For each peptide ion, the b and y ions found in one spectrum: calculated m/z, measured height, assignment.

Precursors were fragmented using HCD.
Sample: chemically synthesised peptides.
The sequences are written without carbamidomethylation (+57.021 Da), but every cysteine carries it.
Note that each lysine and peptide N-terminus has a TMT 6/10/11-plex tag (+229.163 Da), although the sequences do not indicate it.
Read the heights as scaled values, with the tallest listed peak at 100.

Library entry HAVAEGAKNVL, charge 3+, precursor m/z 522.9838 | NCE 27
132.102 5 y1+
219.637 8 b2++
231.170 14 y2+
269.171 49 b3++
304.690 65 b4++
345.213 5 y3+
367.229 11 b1+
369.211 97 b5++
397.722 100 b6++
415.768 5 y6++
433.240 30 b7++
438.266 38 b2+
480.290 8 y7++
515.808 8 y8++
537.335 68 b3+
608.372 41 b4+
611.869 97 b8++
668.891 100 b9++
702.471 22 y4+
718.425 19 b10++
737.414 27 b5+
773.508 8 y5+
794.436 8 b6+
830.530 30 y6+
959.572 8 y7+
1030.609 5 y8+

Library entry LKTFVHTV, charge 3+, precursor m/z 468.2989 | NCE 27
110.071 29 imm H
118.086 1 y1+
219.134 26 y2+
356.193 5 y3+
401.284 3 b3++
474.818 23 b4++
524.352 100 b5++
592.881 46 b6++
643.405 1 b7++
1047.697 2 b5+

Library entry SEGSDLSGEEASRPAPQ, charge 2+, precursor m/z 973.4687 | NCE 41
147.076 17 y1+
244.129 100 y2+
315.166 7 y3+
317.202 29 b1+
412.219 11 y4+
446.245 28 b2+
503.266 10 b3+
568.320 5 y5+
590.298 8 b4+
655.352 3 y6+
705.325 71 b5+
726.389 15 y7+
767.863 7 b13++
818.409 14 b6+
855.432 11 y8+
905.441 9 b7+
962.463 8 b8+
984.474 2 y9+
1041.496 6 y10+
1091.505 9 b9+
1128.528 7 y11+
1220.548 7 b10+
1241.612 16 y12+
1291.585 2 b11+
1378.617 3 b12+
1500.693 3 y15+

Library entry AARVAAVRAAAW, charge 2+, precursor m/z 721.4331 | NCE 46
205.097 100 y1+
276.134 37 y2+
301.207 80 b1+
372.244 31 b2+
385.248 31 b6++
434.782 14 b7++
512.833 39 b8++
528.346 22 b3+
535.815 5 y10++
548.351 8 b9++
574.310 10 y5+
583.870 5 b10++
619.388 14 b11++
673.378 5 y6+
698.451 10 b5+
744.415 12 y7+
769.488 20 b6+
815.452 20 y8+
868.557 25 b7+
914.521 20 y9+

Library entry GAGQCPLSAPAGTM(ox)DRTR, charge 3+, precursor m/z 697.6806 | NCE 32
175.119 31 y1+
216.638 56 y3++
274.151 6 y4++
276.167 6 y2+
287.192 3 b1+
358.229 6 b2+
415.250 8 b3+
432.268 14 y3+
510.748 22 y9++
543.309 39 b4+
546.267 6 y10++
694.851 6 y13++
703.339 100 b5+
800.392 11 b6+
867.406 6 y16++
913.476 19 b7+
923.436 3 y8+
958.961 8 b17++
1000.508 19 b8+
1020.489 14 y9+
1071.545 25 b9+
1091.526 6 y10+
1239.635 3 b11+
1659.767 6 b15+

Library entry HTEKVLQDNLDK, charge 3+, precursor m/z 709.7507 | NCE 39
367.229 32 b1+
376.276 100 y1+
468.277 9 b2+
477.792 34 b4++
491.303 25 y2+
527.326 31 b5++
583.869 26 b6++
597.319 14 b3+
604.387 12 y3+
647.898 13 b7++
705.411 37 b8++
718.430 40 y4+
762.433 18 b9++
765.966 5 y9++
818.975 4 b10++
830.488 5 y10++
833.457 16 y5+
876.488 15 b11++
881.012 15 y11++
954.577 5 b4+
961.515 13 y6+
1053.646 3 b5+
1074.599 15 y7+
1173.668 4 y8+

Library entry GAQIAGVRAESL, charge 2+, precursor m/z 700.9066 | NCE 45
132.102 9 y1+
219.134 19 y2+
287.192 29 b1+
358.229 34 b2+
486.287 100 b3+
491.803 10 b8++
575.315 4 y5+
591.843 4 b10++
599.371 48 b4+
670.409 40 b5+
727.430 69 b6+
731.405 5 y7+
802.442 17 y8+
826.498 15 b7+
915.526 6 y9+
1043.584 7 y10+

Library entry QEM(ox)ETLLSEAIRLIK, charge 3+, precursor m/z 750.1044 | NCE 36
358.229 56 b1+
376.276 78 y1+
471.837 100 y6++
487.271 44 b2+
489.360 44 y2+
579.874 11 y8++
602.444 56 y3+
636.416 11 y9++
692.958 33 y10++
743.482 33 y11++
808.003 33 y12++
864.397 11 b5+
881.521 11 y13++
937.019 11 b14++
946.042 22 y14++
977.481 22 b6+
1090.565 11 b7+
1158.741 22 y8+

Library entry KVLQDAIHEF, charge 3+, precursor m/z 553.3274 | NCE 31
166.086 3 y1+
295.129 1 y2+
343.752 2 b2++
400.294 2 b3++
432.188 11 y3+
464.323 2 b4++
521.837 45 b5++
557.355 90 b6++
613.897 100 b7++
682.427 9 b8++
746.948 1 b9++
1042.666 2 b5+
1113.703 5 b6+
1226.787 5 b7+

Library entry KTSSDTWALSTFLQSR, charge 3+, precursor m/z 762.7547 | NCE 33
175.119 12 y1+
262.151 5 y2+
294.218 3 b1++
344.742 3 b2++
388.258 6 b3++
390.210 6 y3+
431.774 5 b4++
489.287 100 b5++
503.294 7 y4+
539.811 47 b6++
587.428 3 b1+
632.851 49 b7++
650.362 10 y5+
668.369 76 b8++
724.911 35 b9++
751.410 24 y6+
768.427 10 b10++
818.951 3 b11++
838.442 41 y7+
951.526 25 y8+
977.567 29 b5+
1022.563 22 y9+
1056.573 3 b15++
1078.615 3 b6+
1208.642 5 y10+
1309.690 7 y11+

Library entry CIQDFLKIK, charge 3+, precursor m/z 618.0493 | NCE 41
376.276 85 y1+
390.201 80 b1+
423.812 11 y3++
480.355 9 y4++
489.360 57 y2+
503.285 28 b2+
553.889 63 y5++
611.402 10 y6++
631.344 21 b3+
675.431 16 y7++
682.394 31 b7++
731.974 19 y8++
738.936 8 b8++
746.370 100 b4+
846.618 17 y3+
893.439 27 b5+
959.702 7 y4+
1006.523 25 b6+
1106.770 5 y5+
1221.797 7 y6+
1349.856 4 y7+

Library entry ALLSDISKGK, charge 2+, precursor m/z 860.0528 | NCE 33
301.207 70 b1+
376.276 62 y1+
414.291 77 b2+
433.297 63 y2+
495.839 69 y5++
527.375 59 b3+
553.353 5 y6++
596.869 6 y7++
614.407 19 b4+
643.908 11 b8++
653.411 11 y8++
672.419 8 b9++
709.953 21 y9++
729.434 100 b5+
790.555 17 y3+
842.518 43 b6+
877.587 49 y4+
929.551 11 b7+
990.671 63 y5+
1105.698 18 y6+
1192.730 42 y7+
1286.808 10 b8+
1305.814 30 y8+
1343.830 6 b9+
1418.898 21 y9+

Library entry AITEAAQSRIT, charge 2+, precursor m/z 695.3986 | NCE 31
233.150 7 y2+
301.207 52 b1+
389.251 3 y3+
414.291 35 b2+
476.283 5 y4+
515.339 9 b3+
579.327 100 b9++
604.341 4 y5+
635.869 39 b10++
644.382 23 b4+
675.378 5 y6+
715.419 15 b5+
746.416 16 y7+
786.456 12 b6+
875.458 5 y8+
914.514 7 b7+
976.506 15 y9+
1001.547 2 b8+
1089.590 12 y10+

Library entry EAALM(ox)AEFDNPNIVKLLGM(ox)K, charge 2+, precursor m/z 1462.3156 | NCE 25
359.213 6 b1+
376.276 12 y1+
501.287 8 b3+
523.311 5 y2+
580.333 29 y3+
614.371 16 b4+
693.417 11 y4+
761.406 11 b5+
794.007 5 y10++
806.501 10 y5+
832.444 7 b6+
851.029 26 y11++
961.486 18 b7+
1082.116 4 y15++
1108.555 14 b8+
1155.634 5 y16++
1163.759 23 y6+
1172.653 6 b17++
1223.582 100 b9+
1247.694 6 y18++
1262.827 10 y7+
1274.681 6 b19++
1283.213 12 y19++
1337.625 33 b10+
1587.007 21 y10+
1661.804 6 b13+
1701.050 39 y11+